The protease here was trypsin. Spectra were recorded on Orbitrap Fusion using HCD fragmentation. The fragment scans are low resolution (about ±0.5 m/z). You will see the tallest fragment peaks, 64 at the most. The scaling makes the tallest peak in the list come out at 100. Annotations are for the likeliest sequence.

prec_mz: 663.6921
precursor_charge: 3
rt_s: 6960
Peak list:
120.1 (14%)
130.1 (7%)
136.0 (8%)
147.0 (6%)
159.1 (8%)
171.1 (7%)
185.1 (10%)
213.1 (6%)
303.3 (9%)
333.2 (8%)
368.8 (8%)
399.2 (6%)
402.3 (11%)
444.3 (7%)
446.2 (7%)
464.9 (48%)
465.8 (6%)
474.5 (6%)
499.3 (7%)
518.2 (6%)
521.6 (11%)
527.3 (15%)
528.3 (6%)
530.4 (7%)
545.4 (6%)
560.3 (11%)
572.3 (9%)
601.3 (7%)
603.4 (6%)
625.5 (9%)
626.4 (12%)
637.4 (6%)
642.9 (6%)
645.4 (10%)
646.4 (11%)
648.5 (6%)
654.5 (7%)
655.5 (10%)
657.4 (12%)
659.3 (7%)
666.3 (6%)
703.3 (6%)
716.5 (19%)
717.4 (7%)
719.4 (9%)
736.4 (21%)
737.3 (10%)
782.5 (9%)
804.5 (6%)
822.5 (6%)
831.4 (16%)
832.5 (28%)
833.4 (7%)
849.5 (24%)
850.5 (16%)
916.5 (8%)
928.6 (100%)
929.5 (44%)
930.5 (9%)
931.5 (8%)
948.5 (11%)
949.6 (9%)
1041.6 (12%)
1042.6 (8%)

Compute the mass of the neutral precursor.
That works out to 1988.054 Da: (m/z − 1.00728) × 3.

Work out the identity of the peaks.
928.6 is y8, 464.9 is y8++, 929.5 is y8 isotope, 832.5 is b7-NH3, 849.5 is b7, 736.4 is b6, 716.5 is y6, 831.4 is y7, 850.5 is b7 isotope, 120.1 is immonium F, 1041.6 is y9, 948.5 is b8, 521.6 is y9++, 402.3 is y4, 737.3 is b6 isotope, 719.4 is b6-NH3, 303.3 is y3, 949.6 is b8 isotope, 333.2 is b5++, 159.1 is immonium W, 1042.6 is y9 isotope, 717.4 is y6 isotope, 833.4 is b7-NH3 isotope, 530.4 is y5, 518.2 is b4, 147.0 is y1

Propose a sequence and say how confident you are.
FQQNFALVLPDWQVGVK
Confidence: 0.99

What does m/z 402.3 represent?
The m/z 402.3 peak is y4, meaning the last 4 residues (VGVK), charge 1+.

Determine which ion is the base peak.
At m/z 928.6 the ion is y8, which denotes the last 8 residues (PDWQVGVK), charge 1+.

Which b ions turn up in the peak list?
b4, b5, b6, b7 and b8.